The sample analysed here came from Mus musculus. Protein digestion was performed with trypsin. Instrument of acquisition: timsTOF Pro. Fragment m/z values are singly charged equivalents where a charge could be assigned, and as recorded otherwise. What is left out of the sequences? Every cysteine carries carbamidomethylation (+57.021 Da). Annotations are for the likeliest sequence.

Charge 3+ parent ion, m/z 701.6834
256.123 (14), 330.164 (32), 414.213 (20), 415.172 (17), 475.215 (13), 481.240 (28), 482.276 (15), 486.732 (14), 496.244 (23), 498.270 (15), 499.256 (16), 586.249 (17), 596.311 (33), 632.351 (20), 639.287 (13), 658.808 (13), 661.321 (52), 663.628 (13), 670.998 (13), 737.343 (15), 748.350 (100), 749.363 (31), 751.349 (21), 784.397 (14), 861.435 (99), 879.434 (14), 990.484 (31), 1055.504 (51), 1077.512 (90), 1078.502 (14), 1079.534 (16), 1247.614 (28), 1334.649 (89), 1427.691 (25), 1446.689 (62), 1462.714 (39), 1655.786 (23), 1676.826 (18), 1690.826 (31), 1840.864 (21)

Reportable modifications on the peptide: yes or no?
No reportable modification.

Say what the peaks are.
y4+ (661.32); y5+ (748.35); y6+ (861.44); y7+ (990.48); y8+ (1077.51); y10+ (1247.61); y11+ (1334.65); y12+ (1462.71); b3+ (414.21); y3-NH3+ (481.24); y7-H2O++ (486.73); internal ISE (330.16); internal NWN (415.17)

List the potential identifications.
1) LNWNLQSGISELSYWHR (confidence 0.99)

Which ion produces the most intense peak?
m/z 748.350 is labelled y5+, which refers to the last 5 residues (SYWHR), charge 1+.

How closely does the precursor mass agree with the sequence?
Using the theoretical m/z of 701.6851, one obtains an error of -2.4 ppm.